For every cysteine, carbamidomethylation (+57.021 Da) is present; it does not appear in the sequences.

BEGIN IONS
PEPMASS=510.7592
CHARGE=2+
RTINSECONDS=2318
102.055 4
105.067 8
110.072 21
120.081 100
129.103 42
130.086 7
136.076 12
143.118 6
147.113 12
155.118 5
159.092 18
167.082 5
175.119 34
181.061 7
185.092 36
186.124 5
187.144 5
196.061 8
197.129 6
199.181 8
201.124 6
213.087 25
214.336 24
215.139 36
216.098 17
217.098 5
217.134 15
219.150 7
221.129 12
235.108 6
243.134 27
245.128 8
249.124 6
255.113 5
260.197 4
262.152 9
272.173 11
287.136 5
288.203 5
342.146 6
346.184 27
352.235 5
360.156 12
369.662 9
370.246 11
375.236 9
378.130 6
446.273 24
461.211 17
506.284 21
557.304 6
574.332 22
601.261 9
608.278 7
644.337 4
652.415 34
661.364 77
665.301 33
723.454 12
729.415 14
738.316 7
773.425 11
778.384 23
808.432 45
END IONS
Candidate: DPFSQALSR
Confidence in the match: very strong, 99%
Mods: none; Chemical formula: C44H69N13O15; Theoretical neutral mass: 1019.5036 Da; Mass error: +0.2 ppm; Explained intensity: 44%; Cleavages seen: 7 of 8; Protein match: Splicing factor ESS-2 homolog (ESS2, Q96DF8); Residues: 254-262; Neutral mass: 1019.504 Da; Stretches of unproven order: D1-P2
What each peak is: 120.08: immonium F, 175.12: y1, 185.09: a2, 201.12: int LS, 213.09: b2, 216.10: int SQ, 217.10: int FS-H2O, 235.11: int FS, 245.13: y2-NH3, 262.15: y2, 287.14: int SQA, 342.15: b3-H2O, 360.16: b3, 375.24: y3, 446.27: y4, 557.30: y5-NH3, 574.33: y5, 644.34: y6-NH3, 661.36: y6, 808.43: y7

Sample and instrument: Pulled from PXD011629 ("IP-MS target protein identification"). Sample conditions: material: SDS-PAGE gel band of immunoprecipitate; treatment: immunoprecipitation with monoclonal antibody; extract: antibody pull-down, in-gel digest. Digestion: trypsin. Precursor fragmentation: HCD.